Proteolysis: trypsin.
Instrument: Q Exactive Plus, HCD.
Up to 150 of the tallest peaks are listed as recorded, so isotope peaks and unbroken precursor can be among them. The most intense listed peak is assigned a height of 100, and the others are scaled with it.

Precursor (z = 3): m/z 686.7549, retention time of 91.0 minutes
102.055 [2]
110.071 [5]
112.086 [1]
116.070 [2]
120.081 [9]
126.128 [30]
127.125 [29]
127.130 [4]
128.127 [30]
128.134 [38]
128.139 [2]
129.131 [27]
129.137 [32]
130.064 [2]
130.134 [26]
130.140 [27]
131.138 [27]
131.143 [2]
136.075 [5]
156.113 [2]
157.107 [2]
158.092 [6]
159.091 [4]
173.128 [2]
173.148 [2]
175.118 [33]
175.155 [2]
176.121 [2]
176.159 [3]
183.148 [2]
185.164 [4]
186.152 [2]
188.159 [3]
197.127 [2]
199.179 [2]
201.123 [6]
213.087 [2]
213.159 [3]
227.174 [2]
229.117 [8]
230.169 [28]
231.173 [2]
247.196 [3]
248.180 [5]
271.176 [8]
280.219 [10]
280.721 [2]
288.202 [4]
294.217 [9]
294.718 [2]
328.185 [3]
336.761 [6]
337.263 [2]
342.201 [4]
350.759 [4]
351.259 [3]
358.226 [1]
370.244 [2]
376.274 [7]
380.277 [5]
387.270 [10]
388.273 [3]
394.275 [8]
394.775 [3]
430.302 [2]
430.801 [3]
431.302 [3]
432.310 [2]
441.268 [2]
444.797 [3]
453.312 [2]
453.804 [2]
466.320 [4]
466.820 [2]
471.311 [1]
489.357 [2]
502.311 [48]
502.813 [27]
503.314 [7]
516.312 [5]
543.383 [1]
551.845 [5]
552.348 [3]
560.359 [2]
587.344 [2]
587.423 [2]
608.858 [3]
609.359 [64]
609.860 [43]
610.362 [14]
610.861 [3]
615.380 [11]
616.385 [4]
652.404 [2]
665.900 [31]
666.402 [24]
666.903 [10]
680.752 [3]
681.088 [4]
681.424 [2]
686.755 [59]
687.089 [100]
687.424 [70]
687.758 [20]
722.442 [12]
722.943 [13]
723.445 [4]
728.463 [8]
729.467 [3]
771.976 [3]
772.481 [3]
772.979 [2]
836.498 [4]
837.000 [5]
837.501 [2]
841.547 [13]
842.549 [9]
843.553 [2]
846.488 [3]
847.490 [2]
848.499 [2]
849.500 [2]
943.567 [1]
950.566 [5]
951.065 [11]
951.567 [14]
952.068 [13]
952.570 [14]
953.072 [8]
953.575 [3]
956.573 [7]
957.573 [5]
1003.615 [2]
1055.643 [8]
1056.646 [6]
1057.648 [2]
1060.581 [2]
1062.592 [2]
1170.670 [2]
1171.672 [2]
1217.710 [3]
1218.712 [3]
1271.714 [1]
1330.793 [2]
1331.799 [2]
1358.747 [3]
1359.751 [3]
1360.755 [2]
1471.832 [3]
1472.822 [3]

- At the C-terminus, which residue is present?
  Arginine, written R.

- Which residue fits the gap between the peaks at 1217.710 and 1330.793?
  The gap comes to 113.083. The residue that fits is leucine or isoleucine (L/I), residue mass 113.084.

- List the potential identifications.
  [TMT6plex]-K[TMT6plex]LSTDVDLIVEVLR
Confidence: very strong

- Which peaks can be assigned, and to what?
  [(102.055, "immonium E"), (112.086, "immonium R-NH3"), (126.128, "tag reporter"), (127.125, "tag reporter"), (127.130, "tag reporter"), (128.127, "tag reporter"), (128.134, "tag reporter"), (128.139, "tag reporter"), (129.131, "tag reporter"), (129.137, "tag reporter"), (130.134, "tag reporter"), (130.140, "tag reporter"), (131.138, "tag reporter"), (131.143, "tag reporter"), (157.107, "y1-H2O"), (158.092, "y1-NH3"), (173.128, "internal LS-CO"), (175.118, "y1"), (176.121, "y1 13C"), (185.164, "internal IV-CO"), (199.179, "internal LI-CO"), (201.123, "internal LS"), (213.159, "internal IV"), (227.174, "internal LI"), (229.117, "internal DL"), (230.169, "tag ion"), (231.173, "tag ion 13C"), (271.176, "y2-NH3"), (288.202, "y2"), (294.217, "b1^2"), (294.718, "b1^2 13C"), (328.185, "internal VDL"), (342.201, "internal DLI"), (350.759, "b2^2"), (351.259, "b2^2 13C"), (370.244, "y3-NH3"), (387.270, "y3"), (388.273, "y3 13C"), (394.275, "b3^2"), (394.775, "b3^2 13C"), (441.268, "internal VDLI"), (444.797, "b4^2"), (502.311, "b5^2"), (502.813, "b5^2 13C"), (503.314, "b5^2 13C2"), (516.312, "y4"), (551.845, "b6^2"), (552.348, "b6^2 13C"), (587.423, "b1"), (609.359, "b7^2"), (609.860, "b7^2 13C"), (610.362, "b7^2 13C2"), (610.861, "b7^2 13C3"), (615.380, "y5"), (616.385, "y5 13C"), (665.900, "b8^2"), (666.402, "b8^2 13C"), (666.903, "b8^2 13C2"), (680.752, "precursor-H2O^3"), (681.088, "precursor-H2O^3 13C"), (681.424, "precursor-H2O^3 13C2"), (686.755, "precursor^3"), (687.089, "precursor^3 13C"), (687.424, "precursor^3 13C2"), (687.758, "precursor^3 13C3"), (722.442, "b9^2"), (722.943, "b9^2 13C"), (723.445, "b9^2 13C2"), (728.463, "y6"), (729.467, "y6 13C"), (771.976, "b10^2"), (772.481, "b10^2 13C"), (772.979, "b10^2 13C2"), (836.498, "b11^2"), (837.000, "b11^2 13C"), (837.501, "b11^2 13C2"), (841.547, "y7"), (842.549, "y7 13C"), (843.553, "y7 13C2"), (956.573, "y8"), (957.573, "y8 13C"), (1003.615, "b5"), (1055.643, "y9"), (1056.646, "y9 13C"), (1057.648, "y9 13C2"), (1170.670, "y10"), (1171.672, "y10 13C"), (1217.710, "b7"), (1218.712, "b7 13C"), (1271.714, "y11"), (1330.793, "b8"), (1331.799, "b8 13C"), (1358.747, "y12"), (1359.751, "y12 13C"), (1360.755, "y12 13C2"), (1471.832, "y13")]

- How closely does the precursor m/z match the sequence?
  A theoretical m/z of 686.7573 puts the error at -3.6 ppm.

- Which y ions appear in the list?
  y1, y2, y3, y4, y5, y6, y7, y8, y9, y10, y11, y12 and y13.

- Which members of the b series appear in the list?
  b1, b2, b3, b4, b5, b6, b7, b8, b9, b10 and b11.

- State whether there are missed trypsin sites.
  It contains 1, located after K1.